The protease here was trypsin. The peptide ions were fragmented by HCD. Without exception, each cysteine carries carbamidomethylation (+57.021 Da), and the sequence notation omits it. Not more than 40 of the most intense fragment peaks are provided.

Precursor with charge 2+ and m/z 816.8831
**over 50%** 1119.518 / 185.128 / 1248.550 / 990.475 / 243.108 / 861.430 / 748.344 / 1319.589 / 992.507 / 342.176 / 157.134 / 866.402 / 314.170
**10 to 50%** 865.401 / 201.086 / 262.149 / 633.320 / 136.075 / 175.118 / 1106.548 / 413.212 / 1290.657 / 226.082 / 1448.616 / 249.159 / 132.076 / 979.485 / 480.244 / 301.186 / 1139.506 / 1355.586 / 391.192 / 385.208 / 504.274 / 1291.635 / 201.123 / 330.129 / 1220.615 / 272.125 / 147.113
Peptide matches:
- LAEAEEELDELESR (0.99)
PTMs: none; Elemental formula: C67H109N17O30; Calculated mass: 1631.7526 Da; Precursor error: -0.6 ppm; Matched intensity: 58%; Bond coverage: 12 of 13; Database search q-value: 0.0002; Neutral mass: 1631.752 Da; Stretches of unproven order: L1-A2
Peak annotations:
1119.518 y9+
185.128 b2+
1248.550 y10+
990.475 y8+
861.430 y7+
748.344 y6+
1319.589 y11+
157.134 a2+
314.170 b3+
201.086 internal AE
262.149 y2+
633.320 y5+
175.118 y1+
1448.616 y12+
391.192 y3+
385.208 b4+
504.274 y4+
330.129 internal EAE
272.125 internal AEA
Likely co-fragmented peptide: NQVALNPTNTVFDAK (2+, m/z 816.43): y1+ 147.113, b2+ 243.108, b3+ 342.176, b4+ 413.212, y4+ 480.244, y9+ 992.507, y10+ 1106.548, y12+ 1290.657